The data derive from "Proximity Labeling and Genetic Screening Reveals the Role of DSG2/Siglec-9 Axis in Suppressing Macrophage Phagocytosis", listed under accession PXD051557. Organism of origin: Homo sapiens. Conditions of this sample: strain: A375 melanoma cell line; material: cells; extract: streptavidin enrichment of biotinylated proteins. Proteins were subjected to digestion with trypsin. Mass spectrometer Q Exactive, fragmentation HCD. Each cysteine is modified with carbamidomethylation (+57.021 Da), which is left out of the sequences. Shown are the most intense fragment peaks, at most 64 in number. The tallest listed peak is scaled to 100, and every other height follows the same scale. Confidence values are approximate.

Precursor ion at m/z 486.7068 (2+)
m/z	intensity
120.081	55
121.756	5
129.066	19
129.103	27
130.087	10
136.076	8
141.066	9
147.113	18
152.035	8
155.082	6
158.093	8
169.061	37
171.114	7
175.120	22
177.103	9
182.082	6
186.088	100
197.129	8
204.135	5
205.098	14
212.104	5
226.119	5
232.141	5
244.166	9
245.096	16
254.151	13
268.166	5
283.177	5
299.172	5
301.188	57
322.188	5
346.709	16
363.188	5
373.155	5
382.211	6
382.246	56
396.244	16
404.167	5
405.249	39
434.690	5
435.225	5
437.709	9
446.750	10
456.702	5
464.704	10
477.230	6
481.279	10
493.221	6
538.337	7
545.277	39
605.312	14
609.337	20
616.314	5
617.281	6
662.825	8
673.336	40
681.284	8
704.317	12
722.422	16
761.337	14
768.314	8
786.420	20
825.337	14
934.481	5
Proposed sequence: FGSGM[+15.9949]NMGR (0.75); or FGSGMNM[+15.9949]GR (0.25)
The doubt is over which residue is modified.
Precursor neutral mass: 971.399 Da
Identified fragments for the first candidate: F immonium 120.081; y1-NH3 158.093; y1 175.120; a2 177.103; b2 205.098; y2 232.141; y8-H2O^2 404.167; y4 477.230; y6-CH4SO 617.281; y6 681.284; y7-CH4SO 704.317; y8-CH4SO 761.337; y7 768.314; y8 825.337